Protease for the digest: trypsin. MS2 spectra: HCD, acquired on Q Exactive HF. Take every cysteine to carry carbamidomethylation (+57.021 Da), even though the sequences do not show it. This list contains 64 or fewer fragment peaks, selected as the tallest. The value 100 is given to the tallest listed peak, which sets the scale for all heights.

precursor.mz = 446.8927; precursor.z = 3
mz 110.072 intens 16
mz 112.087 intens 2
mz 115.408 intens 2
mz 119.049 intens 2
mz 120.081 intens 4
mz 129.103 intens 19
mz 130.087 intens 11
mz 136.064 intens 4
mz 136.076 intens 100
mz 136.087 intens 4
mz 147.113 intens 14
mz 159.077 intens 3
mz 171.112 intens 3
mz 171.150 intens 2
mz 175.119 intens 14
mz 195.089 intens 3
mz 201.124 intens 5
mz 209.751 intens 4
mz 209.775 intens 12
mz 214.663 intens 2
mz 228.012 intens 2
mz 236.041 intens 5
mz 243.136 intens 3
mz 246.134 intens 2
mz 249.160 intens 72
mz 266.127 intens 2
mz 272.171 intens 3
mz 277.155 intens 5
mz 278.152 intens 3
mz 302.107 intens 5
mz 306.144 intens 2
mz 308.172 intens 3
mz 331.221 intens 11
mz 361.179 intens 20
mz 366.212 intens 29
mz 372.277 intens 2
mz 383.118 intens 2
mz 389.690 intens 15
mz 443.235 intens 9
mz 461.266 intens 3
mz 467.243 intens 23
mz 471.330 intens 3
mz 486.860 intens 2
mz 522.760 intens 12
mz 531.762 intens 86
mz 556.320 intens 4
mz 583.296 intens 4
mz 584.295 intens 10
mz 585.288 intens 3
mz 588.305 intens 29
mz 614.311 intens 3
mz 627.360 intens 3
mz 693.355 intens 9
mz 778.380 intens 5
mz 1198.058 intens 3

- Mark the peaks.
  175.119 → y1 +R
331.221 → y2 +R
366.212 → y6^2
467.243 → y8^2 +SD
531.762 → y9^2 +E
588.305 → y10^2 +I
277.155 → b2 +YI
443.235 → y3-NH3
556.320 → y4-NH3
627.360 → y5-NH3
522.760 → y9-H2O^2
249.160 → a2
159.077 → int SA
243.136 → int IE
112.087 → imm. R-NH3
136.076 → imm. Y

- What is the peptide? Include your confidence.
  YIESDSALERR
ID confidence: 99%
Other possibilities: -